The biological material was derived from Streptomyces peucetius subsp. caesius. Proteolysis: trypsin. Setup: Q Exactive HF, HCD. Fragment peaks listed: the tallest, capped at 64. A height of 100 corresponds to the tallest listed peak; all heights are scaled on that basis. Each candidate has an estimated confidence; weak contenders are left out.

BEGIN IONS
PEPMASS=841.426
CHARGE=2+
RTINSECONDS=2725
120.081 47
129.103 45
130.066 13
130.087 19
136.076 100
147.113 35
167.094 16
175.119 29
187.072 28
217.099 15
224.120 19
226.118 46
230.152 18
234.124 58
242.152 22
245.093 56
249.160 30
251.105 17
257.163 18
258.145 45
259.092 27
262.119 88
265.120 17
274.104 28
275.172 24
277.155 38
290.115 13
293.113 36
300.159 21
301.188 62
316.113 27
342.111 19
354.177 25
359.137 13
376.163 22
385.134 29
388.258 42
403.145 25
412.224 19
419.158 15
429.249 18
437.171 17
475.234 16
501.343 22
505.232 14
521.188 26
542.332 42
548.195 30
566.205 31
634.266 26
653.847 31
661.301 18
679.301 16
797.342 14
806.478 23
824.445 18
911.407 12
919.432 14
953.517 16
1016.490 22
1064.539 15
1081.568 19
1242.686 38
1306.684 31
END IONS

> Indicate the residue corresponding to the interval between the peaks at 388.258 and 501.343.
It works out to 113.085, which fits leucine or isoleucine (L/I) (residue mass 113.084).

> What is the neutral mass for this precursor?
1680.837 Da, which is the difference m/z − 1.00728 multiplied by 2.

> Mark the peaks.
147.113 (y1+) | 275.172 (y2+) | 388.258 (y3+) | 501.343 (y4+) | 806.478 (y7+) | 953.517 (y8+) | 1081.568 (y9+) | 1306.684 (y11+) | 653.847 (y11++) | 262.119 (b2+) | 376.163 (b3+) | 129.103 (y1-H2O+) | 130.087 (y1-NH3+) | 257.163 (y2-H2O+) | 258.145 (y2-NH3+) | 1064.539 (y9-NH3+) | 1242.686 (y11-CH4SO+) | 245.093 (b2-NH3+) | 359.137 (b3-NH3+) | 234.124 (a2+) | 354.177 (internal-PQQ) | 120.081 (immonium F)

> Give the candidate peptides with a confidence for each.
NFNPQQM(ox)SAFILQK (99%)

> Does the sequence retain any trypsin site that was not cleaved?
Zero missed sites.

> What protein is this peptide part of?
Chaperone protein DnaK (dnaK, A0ABY6IB50), residues 85 to 98.